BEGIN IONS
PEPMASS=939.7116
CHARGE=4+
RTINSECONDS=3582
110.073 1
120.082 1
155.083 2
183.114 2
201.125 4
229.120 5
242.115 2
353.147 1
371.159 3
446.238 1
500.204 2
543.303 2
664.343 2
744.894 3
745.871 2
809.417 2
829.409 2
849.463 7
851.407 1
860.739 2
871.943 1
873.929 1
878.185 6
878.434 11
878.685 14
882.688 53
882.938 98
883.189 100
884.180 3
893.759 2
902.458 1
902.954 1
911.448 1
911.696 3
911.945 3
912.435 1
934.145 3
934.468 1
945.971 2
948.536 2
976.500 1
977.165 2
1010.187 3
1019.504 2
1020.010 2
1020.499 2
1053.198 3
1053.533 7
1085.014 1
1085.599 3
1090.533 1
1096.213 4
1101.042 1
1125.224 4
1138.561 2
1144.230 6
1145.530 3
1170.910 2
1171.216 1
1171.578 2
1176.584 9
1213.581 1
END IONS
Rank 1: LDPGSEETQTLVREYFSWEGAFQHVGKAFNQGK (firm, 99%)
Modified residues: none | Elemental formula: C169H247N45O53 | Calculated monoisotopic mass: 3754.8016 Da | Error: +4.2 ppm | Intensity explained: 82% | Organism: Homo sapiens | Residues the ladder does not order: Q9-V12, R13-E14, G20-Q23, G26-K27, A28-F29, N30-K33
Peak labels: [(110.07, "Imm-H"), (120.08, "Imm-F"), (201.13, "a(2)"), (229.12, "b(2)"), (446.24, "y(4)"), (543.30, "y(10)²⁺"), (664.34, "y(6)"), (744.89, "y(14)²⁺"), (809.42, "y(15)²⁺"), (829.41, "y(21)³⁺"), (849.46, "y(8)"), (851.41, "b(15)-NH3²⁺"), (882.69, "y(31)⁴⁺"), (882.94, "y(31)⁴⁺ iso1"), (883.19, "y(31)⁴⁺ iso2"), (902.46, "y(16)²⁺"), (902.95, "y(16)²⁺ iso1"), (911.45, "y(32)⁴⁺"), (911.70, "y(32)⁴⁺ iso1"), (911.95, "y(32)⁴⁺ iso2"), (945.97, "y(17)²⁺"), (948.54, "y(9)"), (976.50, "y(25)³⁺"), (1010.19, "y(26)³⁺"), (1019.50, "y(18)²⁺"), (1020.01, "y(18)²⁺ iso1"), (1053.20, "y(27)³⁺"), (1053.53, "y(27)³⁺ iso1"), (1085.60, "y(10)"), (1096.21, "y(28)³⁺"), (1101.04, "y(19)²⁺"), (1125.22, "y(29)³⁺"), (1144.23, "y(30)³⁺"), (1176.58, "y(31)³⁺")]

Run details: Material from Homo sapiens was analysed. The digesting enzyme was trypsin. Dissociation method: HCD.